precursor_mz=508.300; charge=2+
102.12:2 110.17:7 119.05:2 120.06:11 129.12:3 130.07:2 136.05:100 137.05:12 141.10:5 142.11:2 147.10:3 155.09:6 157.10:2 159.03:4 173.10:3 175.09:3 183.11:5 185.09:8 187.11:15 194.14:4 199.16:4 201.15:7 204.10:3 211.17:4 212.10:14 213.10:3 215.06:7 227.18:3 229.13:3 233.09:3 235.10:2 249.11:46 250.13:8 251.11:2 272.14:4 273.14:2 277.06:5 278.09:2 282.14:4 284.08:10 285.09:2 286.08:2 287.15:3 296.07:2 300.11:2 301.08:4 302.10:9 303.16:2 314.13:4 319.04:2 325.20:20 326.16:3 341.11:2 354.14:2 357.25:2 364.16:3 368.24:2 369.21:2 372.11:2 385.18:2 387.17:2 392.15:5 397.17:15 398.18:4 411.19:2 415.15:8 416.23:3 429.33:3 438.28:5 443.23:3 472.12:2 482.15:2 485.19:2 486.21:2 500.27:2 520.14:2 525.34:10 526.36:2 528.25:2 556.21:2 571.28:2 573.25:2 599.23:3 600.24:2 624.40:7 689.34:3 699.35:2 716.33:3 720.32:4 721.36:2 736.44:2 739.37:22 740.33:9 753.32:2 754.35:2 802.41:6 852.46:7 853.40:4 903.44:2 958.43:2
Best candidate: YLDVSILGK[+8.0142] (0.99)
Modified residues: a heavy SILAC label on K9 | Monoisotopic mass: 1014.5841 Da | Intensity explained: 30% | Protein: N(6)-adenosine-methyltransferase catalytic subunit METTL3 (METTL3, Q86U44) | Position in protein: 380-388 | Observed mass: 1014.585 Da | Stretches of unproven order: none
Fragment ions: 155.09 = y1, 212.10 = y2, 325.20 = y3, 438.28 = y4, 525.34 = y5, 624.40 = y6, 739.37 = y7, 852.46 = y8, 277.06 = b2, 392.15 = b3, 194.14 = y2-H2O, 249.11 = a2, 364.16 = a3, 526.36 = y5 13C, 740.33 = y7 13C, 853.40 = y8 13C

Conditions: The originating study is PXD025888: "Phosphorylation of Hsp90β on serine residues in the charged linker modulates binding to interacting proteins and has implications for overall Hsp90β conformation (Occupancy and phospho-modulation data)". The origin of the sample is Homo sapiens. MS instrument: Orbitrap Fusion. Fragment masses are of low resolution, good to about 0.5 m/z.